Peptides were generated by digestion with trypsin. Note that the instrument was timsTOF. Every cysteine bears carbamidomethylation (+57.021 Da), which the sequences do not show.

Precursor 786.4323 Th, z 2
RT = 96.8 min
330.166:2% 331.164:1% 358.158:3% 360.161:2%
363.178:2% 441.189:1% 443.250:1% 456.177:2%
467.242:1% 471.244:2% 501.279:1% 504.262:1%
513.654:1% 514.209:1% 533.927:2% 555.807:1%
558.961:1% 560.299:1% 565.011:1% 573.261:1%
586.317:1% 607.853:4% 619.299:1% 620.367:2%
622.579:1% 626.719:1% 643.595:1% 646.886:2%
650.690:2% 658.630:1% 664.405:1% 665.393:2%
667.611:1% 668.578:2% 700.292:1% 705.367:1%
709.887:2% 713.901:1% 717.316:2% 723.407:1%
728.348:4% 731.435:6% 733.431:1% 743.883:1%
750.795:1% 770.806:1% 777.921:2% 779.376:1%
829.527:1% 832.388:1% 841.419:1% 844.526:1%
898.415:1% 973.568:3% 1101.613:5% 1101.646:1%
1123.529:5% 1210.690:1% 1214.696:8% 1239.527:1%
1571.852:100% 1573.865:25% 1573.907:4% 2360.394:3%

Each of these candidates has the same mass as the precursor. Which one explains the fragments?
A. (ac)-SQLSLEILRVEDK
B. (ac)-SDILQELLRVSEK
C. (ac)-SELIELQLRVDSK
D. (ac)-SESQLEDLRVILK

Option B: (ac)-SDILQELLRVSEK. Matched b and y ion counts: 1 for A, 12 for B, 0 for C and 0 for D.

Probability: 99%
Fragment annotation: a3 = 330.166, b3 = 358.158, y3 = 363.178, a4 = 443.250, b4 = 471.244, b9²⁺ = 555.807, y10²⁺ = 607.853, y11²⁺ = 664.405, b6 = 728.348, y6 = 731.435, precursor-NH3²⁺ = 777.921, b7 = 841.419, y7 = 844.526, y8 = 973.568, y9 = 1101.613, y10 = 1214.696, precursor = 1571.852